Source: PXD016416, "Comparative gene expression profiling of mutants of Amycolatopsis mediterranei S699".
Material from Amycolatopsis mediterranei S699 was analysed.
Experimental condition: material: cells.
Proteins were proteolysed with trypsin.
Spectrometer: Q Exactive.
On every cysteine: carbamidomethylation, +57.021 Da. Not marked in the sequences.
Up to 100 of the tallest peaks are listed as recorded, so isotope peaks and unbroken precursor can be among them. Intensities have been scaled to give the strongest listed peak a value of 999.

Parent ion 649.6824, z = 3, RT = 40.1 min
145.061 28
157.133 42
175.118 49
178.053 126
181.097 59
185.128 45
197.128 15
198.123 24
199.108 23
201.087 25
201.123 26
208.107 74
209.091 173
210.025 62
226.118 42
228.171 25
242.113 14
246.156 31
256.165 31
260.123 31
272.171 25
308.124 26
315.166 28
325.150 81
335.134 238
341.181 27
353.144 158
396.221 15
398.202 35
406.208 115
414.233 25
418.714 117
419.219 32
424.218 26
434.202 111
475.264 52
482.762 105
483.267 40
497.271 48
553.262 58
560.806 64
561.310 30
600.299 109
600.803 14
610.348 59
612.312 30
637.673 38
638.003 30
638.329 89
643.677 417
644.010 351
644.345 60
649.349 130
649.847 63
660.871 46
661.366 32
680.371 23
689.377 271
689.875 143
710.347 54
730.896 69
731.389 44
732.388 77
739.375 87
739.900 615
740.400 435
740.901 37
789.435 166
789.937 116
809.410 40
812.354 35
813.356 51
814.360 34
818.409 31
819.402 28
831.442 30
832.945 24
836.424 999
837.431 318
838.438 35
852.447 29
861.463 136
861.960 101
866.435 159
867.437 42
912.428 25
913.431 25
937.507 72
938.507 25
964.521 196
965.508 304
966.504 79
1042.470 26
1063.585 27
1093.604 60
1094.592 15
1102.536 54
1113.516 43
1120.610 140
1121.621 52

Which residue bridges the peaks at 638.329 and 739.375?
The spacing comes out at 101.046. That corresponds to threonine (T), residue mass 101.048.

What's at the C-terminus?
Arginine, written R.

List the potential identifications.
1) QPGSVTGTVGVKPTYGGVSR, probability 99%

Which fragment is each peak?
836.424 y8
739.900 y15^2
740.400 y15^2 iso1
643.677 prec-18^3
644.010 prec-18^3 iso1
837.431 y8 iso1
965.508 b11-18
689.377 y14^2
964.521 y9
209.091 b2-17
789.435 y16^2
866.435 b10-18
353.144 b4-17
689.875 y14^2 iso1
1120.610 y11
861.463 y18^2
418.714 y8^2
789.937 y16^2 iso1
482.762 y9^2
861.960 y18^2 iso1
638.329 y6
739.375 y7
966.504 b11-18 iso1
208.107 b2-18
730.896 y15-18^2
560.806 y11^2
644.345 prec-18^3 iso2
1093.604 b12-18
610.348 y12^2
181.097 internal-PT-18
553.262 b6-17
710.347 b8-18
475.264 y5
1121.621 y11 iso1
175.118 y1
660.871 y13^2
867.437 b10-18 iso1
226.118 b2
809.410 b9-18
483.267 y9^2 iso1
740.901 y15^2 iso2
838.438 y8 iso2
419.219 y8^2 iso1
260.123 internal-TGT
256.165 internal-VGV
818.409 y8-18
561.310 y11^2 iso1
852.447 y18-18^2
145.061 internal-GS
315.166 internal-GTVG
819.402 y8-17
341.181 internal-PGSV
1063.585 y10
201.123 internal-VT
228.171 internal-VK
198.123 a2
832.945 y17^2
199.108 internal-PT
680.371 y14-18^2
1094.592 b12-17
242.113 internal-PGS

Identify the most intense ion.
The peak at m/z 836.424 comes from y8, that is, the last 8 residues (PTYGGVSR), charge 1+.

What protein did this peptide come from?
Glutamyl-tRNA(Gln) amidotransferase subunit A (gatA, A0A9R0NT75), residues 183 to 202.

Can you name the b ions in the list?
b2.

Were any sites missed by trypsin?
Zero missed sites.